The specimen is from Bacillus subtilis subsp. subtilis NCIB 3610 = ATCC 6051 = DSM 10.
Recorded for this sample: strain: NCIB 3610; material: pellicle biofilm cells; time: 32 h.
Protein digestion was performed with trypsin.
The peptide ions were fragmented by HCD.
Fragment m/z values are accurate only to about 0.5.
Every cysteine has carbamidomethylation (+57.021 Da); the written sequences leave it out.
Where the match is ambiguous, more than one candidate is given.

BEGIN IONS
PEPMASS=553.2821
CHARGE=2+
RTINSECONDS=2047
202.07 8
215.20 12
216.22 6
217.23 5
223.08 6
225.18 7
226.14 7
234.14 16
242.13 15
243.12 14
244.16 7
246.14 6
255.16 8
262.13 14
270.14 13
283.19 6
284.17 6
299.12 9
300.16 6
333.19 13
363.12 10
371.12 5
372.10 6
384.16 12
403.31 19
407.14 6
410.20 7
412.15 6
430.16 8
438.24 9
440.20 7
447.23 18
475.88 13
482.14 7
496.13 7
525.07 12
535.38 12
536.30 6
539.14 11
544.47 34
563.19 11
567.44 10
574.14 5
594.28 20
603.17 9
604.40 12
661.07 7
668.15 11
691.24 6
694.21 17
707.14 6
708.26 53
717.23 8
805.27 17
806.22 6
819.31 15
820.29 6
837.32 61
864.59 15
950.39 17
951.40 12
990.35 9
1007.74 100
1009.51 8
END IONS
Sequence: PGSGIMSLTDK (0.99)
Modifications: none
Molecular formula: C46H80N12O17S
Monoisotopic mass: 1104.5485 Da
Precursor mass error: +1.0 ppm
Cleavages seen: 6 of 10
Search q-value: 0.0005
From protein: Glycine betaine-binding protein OpuAC (opuAC, P46922)
Protein positions: 44-54
Taxon: Bacillus subtilis
Peptide ends: one end was not made by the enzyme
Ions assigned: 262.13 [y(2)], 363.12 [y(3)], 563.19 [y(5)], 694.21 [y(6)], 864.59 [y(8)], 242.13 [b(3)], 299.12 [b(4)], 412.15 [b(5)], 525.07 [b(6)-H2O], 544.47 [prec-H2O^2]